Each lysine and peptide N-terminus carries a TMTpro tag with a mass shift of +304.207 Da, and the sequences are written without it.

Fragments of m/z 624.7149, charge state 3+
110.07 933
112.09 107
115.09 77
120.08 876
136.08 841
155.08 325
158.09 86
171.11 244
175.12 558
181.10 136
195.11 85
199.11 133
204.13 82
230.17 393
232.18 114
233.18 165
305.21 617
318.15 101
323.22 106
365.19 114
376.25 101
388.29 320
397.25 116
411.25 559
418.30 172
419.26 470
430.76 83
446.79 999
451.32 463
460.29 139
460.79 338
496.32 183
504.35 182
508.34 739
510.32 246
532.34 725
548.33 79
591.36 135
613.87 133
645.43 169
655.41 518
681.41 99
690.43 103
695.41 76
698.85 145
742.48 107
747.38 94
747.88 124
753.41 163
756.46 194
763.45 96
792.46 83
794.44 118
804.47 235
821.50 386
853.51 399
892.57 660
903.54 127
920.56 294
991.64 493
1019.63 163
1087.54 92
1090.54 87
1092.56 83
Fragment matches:
451.32 → y(1) +K
508.34 → y(2) +G
655.41 → y(3) +F
756.46 → y(4) +T
853.51 → y(5) +P
821.50 → b(4)
411.25 → b(4)(2+)
920.56 → b(5) +V
460.79 → b(5)(2+)
1019.63 → b(6) +V
510.32 → b(6)(2+)
591.36 → b(2)-NH3
690.43 → b(3)-NH3
804.47 → b(4)-NH3
903.54 → b(5)-NH3
892.57 → a(5)
991.64 → a(6)
112.09 → imm(R-NH3)
120.08 → imm(F)
305.21 → cleaved tag
Putative peptide: RFVNVVPTFGK [firm]
Chemical formula: C76[13C]14H144N18[15N]4O20; Theoretical neutral mass: 1871.1278 Da; Precursor error: -2.6 ppm; Backbone bonds with an ion: 7 of 10; Protein's organism: Homo sapiens; Precursor neutral mass: 1871.123 Da; Order not fixed by the main ion series: R1-N4

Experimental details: Species sampled: Homo sapiens. The protease used was trypsin. Recorded with HCD fragmentation (instrument: Orbitrap Exploris 480).